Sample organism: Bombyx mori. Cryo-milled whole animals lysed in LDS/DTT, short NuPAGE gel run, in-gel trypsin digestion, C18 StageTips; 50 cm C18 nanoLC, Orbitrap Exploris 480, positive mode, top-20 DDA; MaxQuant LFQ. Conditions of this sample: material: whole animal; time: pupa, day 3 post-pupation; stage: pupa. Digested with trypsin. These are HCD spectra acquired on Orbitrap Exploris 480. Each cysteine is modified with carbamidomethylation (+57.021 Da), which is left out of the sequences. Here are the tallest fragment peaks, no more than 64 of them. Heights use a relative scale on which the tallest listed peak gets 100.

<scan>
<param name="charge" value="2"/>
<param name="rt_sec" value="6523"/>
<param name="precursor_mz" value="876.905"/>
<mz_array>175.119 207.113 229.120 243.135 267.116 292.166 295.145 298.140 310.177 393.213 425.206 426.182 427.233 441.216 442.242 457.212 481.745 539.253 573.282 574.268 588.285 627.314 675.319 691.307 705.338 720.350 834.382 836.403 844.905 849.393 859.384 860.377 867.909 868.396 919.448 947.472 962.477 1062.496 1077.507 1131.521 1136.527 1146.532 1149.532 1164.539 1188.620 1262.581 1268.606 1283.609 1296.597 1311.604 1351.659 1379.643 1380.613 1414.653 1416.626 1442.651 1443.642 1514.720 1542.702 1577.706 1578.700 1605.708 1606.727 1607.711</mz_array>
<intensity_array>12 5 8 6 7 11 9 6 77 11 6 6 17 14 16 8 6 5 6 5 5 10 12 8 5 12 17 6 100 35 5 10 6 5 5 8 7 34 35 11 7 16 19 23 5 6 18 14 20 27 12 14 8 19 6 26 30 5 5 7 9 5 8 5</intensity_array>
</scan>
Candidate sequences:
  [Acetyl]-RLDMFELDSFM[Oxidation]YK - 60%
Neutral mass: 1751.795 Da
Peak assignments: 310.177 y2, 457.212 y3, 691.307 y5, 427.233 b3, 705.338 b5, 834.382 b6, 947.472 b7, 1062.496 b8, 1149.532 b9, 1296.597 b10, 1443.642 b11, 292.166 y2-H2O, 393.213 y3-CH4SO, 627.314 y5-CH4SO, 1262.581 y10-CH4SO, 1131.521 b9-H2O, 1379.643 b11-CH4SO, 1542.702 b12-CH4SO, 1268.606 a10, 844.905 p-CH4SO^2+, 867.909 p-H2O^2+, 868.396 p-NH3^2+